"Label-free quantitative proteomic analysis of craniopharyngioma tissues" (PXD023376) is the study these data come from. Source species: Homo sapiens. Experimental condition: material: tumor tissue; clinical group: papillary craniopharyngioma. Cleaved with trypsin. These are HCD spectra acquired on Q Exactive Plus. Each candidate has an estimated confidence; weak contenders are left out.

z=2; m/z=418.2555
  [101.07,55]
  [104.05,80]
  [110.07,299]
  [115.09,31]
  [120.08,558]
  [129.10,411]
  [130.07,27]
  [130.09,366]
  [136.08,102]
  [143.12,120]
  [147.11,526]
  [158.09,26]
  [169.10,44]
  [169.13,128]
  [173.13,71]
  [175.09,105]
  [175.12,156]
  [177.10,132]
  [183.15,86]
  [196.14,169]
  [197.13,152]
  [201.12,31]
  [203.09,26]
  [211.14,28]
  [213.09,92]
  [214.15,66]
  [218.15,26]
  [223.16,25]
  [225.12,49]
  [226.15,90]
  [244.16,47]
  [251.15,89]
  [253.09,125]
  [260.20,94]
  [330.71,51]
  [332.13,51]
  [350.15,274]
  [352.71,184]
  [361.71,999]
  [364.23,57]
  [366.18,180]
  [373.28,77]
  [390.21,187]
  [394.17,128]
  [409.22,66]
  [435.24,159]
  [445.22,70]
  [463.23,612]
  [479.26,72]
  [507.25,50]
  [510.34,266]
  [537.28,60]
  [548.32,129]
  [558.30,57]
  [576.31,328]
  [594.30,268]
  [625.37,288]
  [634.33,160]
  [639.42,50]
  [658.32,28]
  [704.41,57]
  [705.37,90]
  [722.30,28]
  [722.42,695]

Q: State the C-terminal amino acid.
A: Lysine, K.

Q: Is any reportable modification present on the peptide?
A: No modification to report.

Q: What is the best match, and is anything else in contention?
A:
1. LPDHLIK, probability 99%

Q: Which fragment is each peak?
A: 110.07 = immonium H; 129.10 = y(1)-H2O+; 130.09 = y(1)-NH3+; 147.11 = y(1)+; 183.15 = a(2)+; 211.14 = b(2)+; 213.09 = int. PD; 223.16 = int. HL-CO; 251.15 = int. HL; 253.09 = int. DH; 260.20 = y(2)+; 350.15 = int. PDH; 352.71 = y(6)-H2O++; 361.71 = y(6)++; 364.23 = int. HLI; 366.18 = int. DHL; 373.28 = y(3)+; 435.24 = a(4)+; 445.22 = b(4)-H2O+; 463.23 = b(4)+; 479.26 = int. DHLI; 510.34 = y(4)+; 548.32 = a(5)+; 558.30 = b(5)-H2O+; 576.31 = b(5)+; 625.37 = y(5)+; 704.41 = y(6)-H2O+; 722.42 = y(6)+

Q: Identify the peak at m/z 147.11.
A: What appears at m/z 147.11 is y(1)+, namely the last residue (K), charge 1+.

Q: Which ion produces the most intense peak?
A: Ion: y(6)++. m/z: 361.71. Corresponds to the last 6 residues (PDHLIK), charge 2+.